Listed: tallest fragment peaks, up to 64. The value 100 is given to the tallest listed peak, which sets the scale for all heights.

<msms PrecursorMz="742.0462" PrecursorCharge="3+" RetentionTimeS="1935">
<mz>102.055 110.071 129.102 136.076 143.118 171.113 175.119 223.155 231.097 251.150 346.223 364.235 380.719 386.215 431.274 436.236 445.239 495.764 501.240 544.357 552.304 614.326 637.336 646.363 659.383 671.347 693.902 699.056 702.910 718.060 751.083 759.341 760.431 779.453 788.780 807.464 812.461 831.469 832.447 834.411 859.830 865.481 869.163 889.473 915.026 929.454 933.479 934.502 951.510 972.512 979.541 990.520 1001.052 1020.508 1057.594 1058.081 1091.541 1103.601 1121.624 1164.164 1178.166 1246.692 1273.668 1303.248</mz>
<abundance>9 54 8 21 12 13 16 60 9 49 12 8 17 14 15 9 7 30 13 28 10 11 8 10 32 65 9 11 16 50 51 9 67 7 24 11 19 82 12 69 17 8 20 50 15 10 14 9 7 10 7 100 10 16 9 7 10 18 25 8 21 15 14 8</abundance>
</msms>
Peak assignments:
| m/z | ion |
|---|---|
| 175.119 | y1+ +R |
| 386.215 | y3+ +NP |
| 501.240 | y4+ +D |
| 614.326 | y5+ +L |
| 671.347 | y6+ +G |
| 834.411 | y7+ +Y |
| 933.479 | y8+ +V |
| 1020.508 | y9+ +S |
| 171.113 | b2+ +VA |
| 1091.541 | b11+ |
| 143.118 | a2+ |
| 136.076 | imm(Y) |
Assignment: VAGFASDKVTDLSVYGLDNPR - 99%
Modified residues: none
Elemental formula: C98H154N26O33
Calculated monoisotopic mass: 2223.1172 Da
Error: -0.2 ppm
Bonds covered: 10 of 20
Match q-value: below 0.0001
Protein: DUF4340 domain-containing protein (Amuc_0006, B2UL64)
Residues: 435-455
Organism: Akkermansia muciniphila
Precursor neutral mass: 2223.117 Da
Probable co-eluting peptide: HILYTHRIEKLPLVDEHGVLAGLITETDIQKR, charge 5, m/z 742.42; its peaks: b2+ 251.150, b3+ 364.235, y3+ 431.274, y4+ 544.357, y5+ 659.383, y6+ 760.431, y7+ 889.473, y8+ 990.520, y9+ 1103.601

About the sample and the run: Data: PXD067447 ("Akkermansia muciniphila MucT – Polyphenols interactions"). The sample comes from Akkermansia muciniphila ATCC BAA-835. Sample details: strain: MucT (ATCC BAA-835); material: cells; medium: basal medium; treatment: vehicle control; time: 12 h. Digested with trypsin. These are HCD spectra acquired on Orbitrap Exploris 480.